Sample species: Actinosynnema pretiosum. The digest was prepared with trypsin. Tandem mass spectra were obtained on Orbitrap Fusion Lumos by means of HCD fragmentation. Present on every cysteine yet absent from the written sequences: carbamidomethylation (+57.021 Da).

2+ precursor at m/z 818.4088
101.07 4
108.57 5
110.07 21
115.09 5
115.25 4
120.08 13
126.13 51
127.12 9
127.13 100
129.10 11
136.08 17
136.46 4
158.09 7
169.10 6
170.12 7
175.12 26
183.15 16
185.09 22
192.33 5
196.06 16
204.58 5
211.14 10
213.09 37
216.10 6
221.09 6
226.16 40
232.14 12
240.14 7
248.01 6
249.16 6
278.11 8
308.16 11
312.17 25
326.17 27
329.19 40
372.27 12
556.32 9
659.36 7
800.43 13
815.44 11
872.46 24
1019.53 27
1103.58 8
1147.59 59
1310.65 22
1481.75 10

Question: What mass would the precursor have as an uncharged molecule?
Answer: 1634.803 Da, from (m/z − 1.00728) × 2.

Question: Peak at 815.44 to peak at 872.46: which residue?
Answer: Gap of 57.02 observed, consistent with residue mass 57.02 for glycine (G).

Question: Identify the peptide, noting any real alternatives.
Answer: DPLYGAFGGTTGAVPGR
Probability correct: 99%

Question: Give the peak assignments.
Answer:
- imm. F, 120.08
- imm. Y, 136.08
- y1-NH3, 158.09
- y1, 175.12
- internal PL-CO, 183.15
- a2, 185.09
- internal PL, 211.14
- b2, 213.09
- internal GGT, 216.10
- internal YG, 221.09
- y2, 232.14
- b3-H2O, 308.16
- y3-NH3, 312.17
- b3, 326.17
- y3, 329.19
- y6, 556.32
- y9, 815.44
- y10, 872.46
- y11, 1019.53
- y13, 1147.59
- y14, 1310.65

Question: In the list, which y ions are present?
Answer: y1, y2, y3, y6, y9, y10, y11, y13 and y14.